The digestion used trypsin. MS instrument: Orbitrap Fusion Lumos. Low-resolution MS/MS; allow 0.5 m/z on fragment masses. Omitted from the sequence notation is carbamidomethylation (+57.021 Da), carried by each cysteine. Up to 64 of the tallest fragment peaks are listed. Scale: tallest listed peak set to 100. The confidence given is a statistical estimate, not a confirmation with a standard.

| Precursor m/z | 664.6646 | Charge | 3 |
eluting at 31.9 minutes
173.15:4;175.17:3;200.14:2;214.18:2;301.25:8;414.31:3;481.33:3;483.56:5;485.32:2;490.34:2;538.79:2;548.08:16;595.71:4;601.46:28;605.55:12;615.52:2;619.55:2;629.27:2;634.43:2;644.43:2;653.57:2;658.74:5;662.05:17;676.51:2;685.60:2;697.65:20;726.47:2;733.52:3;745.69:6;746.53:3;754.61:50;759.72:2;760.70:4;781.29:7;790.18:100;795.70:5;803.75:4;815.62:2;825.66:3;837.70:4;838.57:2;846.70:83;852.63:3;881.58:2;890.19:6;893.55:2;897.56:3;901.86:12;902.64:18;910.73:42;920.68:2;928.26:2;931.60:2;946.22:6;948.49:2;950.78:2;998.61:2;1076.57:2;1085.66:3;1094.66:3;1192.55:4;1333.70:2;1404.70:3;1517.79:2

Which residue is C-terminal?
Arginine, written R.

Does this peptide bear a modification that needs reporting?
No, there is none to report.

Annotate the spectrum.
175.17 is y1 | 483.56 is y8 2+ | 1094.66 is y9 | 548.08 is y9 2+ | 605.55 is y10 2+ | 662.05 is y11 2+ | 697.65 is y12 2+ | 754.61 is y13 2+ | 790.18 is y14 2+ | 846.70 is y15 2+ | 910.73 is y16 2+ | 946.22 is y17 2+ | 173.15 is b2 | 301.25 is b3 | 414.31 is b4 | 1192.55 is y10-NH3 | 601.46 is y16-H2O 3+ | 901.86 is y16-H2O 2+ or y16-NH3 2+ | 658.74 is precursor-H2O 3+

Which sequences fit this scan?
TAQLANALDEYGIERGDR, probability 99%